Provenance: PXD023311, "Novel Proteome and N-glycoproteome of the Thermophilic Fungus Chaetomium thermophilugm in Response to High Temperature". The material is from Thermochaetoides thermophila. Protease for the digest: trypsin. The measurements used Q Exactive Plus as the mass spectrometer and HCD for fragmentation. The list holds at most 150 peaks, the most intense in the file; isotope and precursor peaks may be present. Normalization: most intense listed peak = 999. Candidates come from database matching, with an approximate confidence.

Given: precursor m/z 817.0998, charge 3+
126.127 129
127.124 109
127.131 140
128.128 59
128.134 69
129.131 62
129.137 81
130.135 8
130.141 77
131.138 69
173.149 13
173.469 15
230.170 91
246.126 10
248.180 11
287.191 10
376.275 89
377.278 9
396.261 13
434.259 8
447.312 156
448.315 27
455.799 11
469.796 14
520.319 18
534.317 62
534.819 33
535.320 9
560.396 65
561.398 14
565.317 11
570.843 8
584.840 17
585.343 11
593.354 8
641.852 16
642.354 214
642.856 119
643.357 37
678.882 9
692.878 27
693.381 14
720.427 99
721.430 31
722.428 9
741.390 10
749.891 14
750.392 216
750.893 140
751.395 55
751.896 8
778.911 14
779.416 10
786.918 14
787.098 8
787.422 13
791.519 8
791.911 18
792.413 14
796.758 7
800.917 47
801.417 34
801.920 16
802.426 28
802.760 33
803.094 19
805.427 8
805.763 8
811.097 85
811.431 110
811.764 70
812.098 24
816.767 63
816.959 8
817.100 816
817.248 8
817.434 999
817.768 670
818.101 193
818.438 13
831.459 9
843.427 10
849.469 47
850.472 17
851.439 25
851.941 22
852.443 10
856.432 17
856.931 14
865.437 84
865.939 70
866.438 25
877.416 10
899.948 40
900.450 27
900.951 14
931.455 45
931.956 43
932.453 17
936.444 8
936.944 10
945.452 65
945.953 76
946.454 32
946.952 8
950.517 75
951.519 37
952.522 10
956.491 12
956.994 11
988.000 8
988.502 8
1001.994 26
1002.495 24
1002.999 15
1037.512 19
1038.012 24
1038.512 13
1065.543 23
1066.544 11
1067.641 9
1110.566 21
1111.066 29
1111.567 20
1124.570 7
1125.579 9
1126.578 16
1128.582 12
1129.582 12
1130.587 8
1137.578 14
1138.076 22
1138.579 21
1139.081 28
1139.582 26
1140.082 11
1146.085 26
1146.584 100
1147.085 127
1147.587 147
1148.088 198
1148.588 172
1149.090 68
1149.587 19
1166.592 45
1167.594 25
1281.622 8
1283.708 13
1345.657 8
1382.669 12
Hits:
* (+229.16)-GFK(+229.16)FETDTDTEC(+57.02)IAK(+229.16) [secure]
Modifications: a TMT 6/10/11-plex tag on the N-terminus, a TMT 6/10/11-plex tag on K3, carbamidomethylation on C12 and a TMT 6/10/11-plex tag on K15 | Chemical formula: C100[13C]12H176N21[15N]3O34S | Precursor mass error: -1.6 ppm | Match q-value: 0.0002 | Species: Chaetomium thermophilum | Observed mass: 2448.278 Da | Order not fixed by the main ion series: none
Peaks accounted for: reporter ion (126.127); reporter ion (127.124); reporter ion (127.131); reporter ion (128.128); reporter ion (128.134); reporter ion (129.131); reporter ion (129.137); reporter ion (130.135); reporter ion (130.141); reporter ion (131.138); intact tag (230.170); b1 (287.191); y1 (376.275); y1 13C (377.278); b3²⁺ (396.261); b2 (434.259); y2 (447.312); y2 13C (448.315); b4²⁺ (469.796); b5²⁺ (534.317); b5²⁺ 13C (534.819); b5²⁺ 13C2 (535.320); y3 (560.396); y3 13C (561.398); b6²⁺ (584.840); b6²⁺ 13C (585.343); b7²⁺ (642.354); b7²⁺ 13C (642.856); b7²⁺ 13C2 (643.357); b8²⁺ (692.878); b8²⁺ 13C (693.381); y4 (720.427); y4 13C (721.430); y4 13C2 (722.428); b9-H2O²⁺ (741.390); b9²⁺ (750.392); b9²⁺ 13C (750.893); b9²⁺ 13C2 (751.395); b9²⁺ 13C3 (751.896); b3 (791.519); b10-H2O²⁺ (791.911); b10-H2O²⁺ 13C (792.413); b10²⁺ (800.917); b10²⁺ 13C (801.417); b10²⁺ 13C2 (801.920); b10²⁺ 13C3 (802.426); parent-H2O³⁺ (811.097); parent-H2O³⁺ 13C (811.431); parent-H2O³⁺ 13C2 (811.764); parent-H2O³⁺ 13C3 (812.098); parent³⁺ (817.100); parent³⁺ 13C (817.434); parent³⁺ 13C2 (817.768); parent³⁺ 13C3 (818.101); y5-H2O (831.459); y5 (849.469); y5 13C (850.472); b11-H2O²⁺ (856.432); b11-H2O²⁺ 13C (856.931); b11²⁺ (865.437); b11²⁺ 13C (865.939); b11²⁺ 13C2 (866.438); b12-H2O²⁺ (936.444); b12-H2O²⁺ 13C (936.944); b12²⁺ (945.452); b12²⁺ 13C (945.953); b12²⁺ 13C2 (946.454); b12²⁺ 13C3 (946.952); y6 (950.517); y6 13C (951.519); y6 13C2 (952.522); b13²⁺ (1001.994); b13²⁺ 13C (1002.495); b13²⁺ 13C2 (1002.999); b14²⁺ (1037.512); b14²⁺ 13C (1038.012); b14²⁺ 13C2 (1038.512); y7 (1065.543); y7 13C (1066.544); y8 (1166.592); y8 13C (1167.594); y9 (1281.622); b7 (1283.708); y10 (1382.669)